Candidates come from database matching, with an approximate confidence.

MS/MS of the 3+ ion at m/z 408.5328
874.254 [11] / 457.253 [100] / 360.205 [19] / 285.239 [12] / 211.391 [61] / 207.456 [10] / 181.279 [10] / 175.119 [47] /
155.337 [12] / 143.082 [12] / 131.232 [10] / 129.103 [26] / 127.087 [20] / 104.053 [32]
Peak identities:
y1	175.119
y3	360.205
y4	457.253
immonium M	104.053
Candidate: KTYQMDPANR - 90%
Mods: none | Formula: C51H82N16O17S | Share of listed intensity explained: 52% | Backbone bonds with an ion: 3 of 9 | Species: Bacillus subtilis | Precursor neutral mass: 1222.577 Da

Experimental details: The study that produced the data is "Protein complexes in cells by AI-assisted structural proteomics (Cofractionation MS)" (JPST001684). The sample comes from Bacillus subtilis subsp. subtilis str. 168. The sample: strain: 168. Peptides were generated by digestion with trypsin. Run on Q Exactive.